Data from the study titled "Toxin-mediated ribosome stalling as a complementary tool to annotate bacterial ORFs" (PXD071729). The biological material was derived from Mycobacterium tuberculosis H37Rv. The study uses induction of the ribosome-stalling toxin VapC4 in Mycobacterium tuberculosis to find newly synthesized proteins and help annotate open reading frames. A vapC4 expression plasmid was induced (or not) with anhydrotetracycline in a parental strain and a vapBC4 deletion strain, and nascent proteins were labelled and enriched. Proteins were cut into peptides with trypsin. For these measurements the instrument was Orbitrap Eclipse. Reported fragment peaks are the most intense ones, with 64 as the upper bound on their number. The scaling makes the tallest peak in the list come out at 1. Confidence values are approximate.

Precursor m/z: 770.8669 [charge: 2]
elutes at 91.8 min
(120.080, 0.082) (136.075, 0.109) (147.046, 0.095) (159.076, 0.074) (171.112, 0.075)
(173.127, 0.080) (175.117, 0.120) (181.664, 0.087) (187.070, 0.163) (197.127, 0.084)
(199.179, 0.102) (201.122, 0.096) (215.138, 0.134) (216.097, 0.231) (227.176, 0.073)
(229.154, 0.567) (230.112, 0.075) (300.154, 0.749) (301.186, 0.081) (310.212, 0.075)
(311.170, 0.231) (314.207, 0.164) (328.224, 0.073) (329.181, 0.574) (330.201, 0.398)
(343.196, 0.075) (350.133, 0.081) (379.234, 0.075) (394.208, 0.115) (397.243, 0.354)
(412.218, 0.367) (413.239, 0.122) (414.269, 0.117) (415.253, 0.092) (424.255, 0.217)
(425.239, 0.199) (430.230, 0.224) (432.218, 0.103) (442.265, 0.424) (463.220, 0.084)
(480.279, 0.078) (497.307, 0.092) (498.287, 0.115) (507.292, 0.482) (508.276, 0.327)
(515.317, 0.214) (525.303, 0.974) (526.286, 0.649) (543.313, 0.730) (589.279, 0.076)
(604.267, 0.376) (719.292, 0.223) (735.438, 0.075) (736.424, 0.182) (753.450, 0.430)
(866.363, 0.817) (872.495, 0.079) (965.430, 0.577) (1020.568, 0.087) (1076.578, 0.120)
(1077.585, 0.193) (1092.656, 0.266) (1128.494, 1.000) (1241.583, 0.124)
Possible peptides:
  GELIYVFDGDEAGR: 0.99
Modifications: none
Chemical formula: C68H101N17O24
Calculated mass: 1539.7205 Da
Precursor mass error: -0.8 ppm
Share of listed intensity explained: 30%
Cleavages seen: 9 of 13
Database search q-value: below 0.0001
Organism: Mycobacterium tuberculosis
Neutral mass: 1539.719 Da
Marked peaks:
1128.494 → y10
866.363 → y8
300.154 → b3
965.430 → y9
604.267 → y6
719.292 → y7
187.070 → b2
1241.583 → y11
413.239 → b4
175.117 → y1
136.075 → Y immonium
432.218 → y4
120.080 → F immonium
159.076 → a2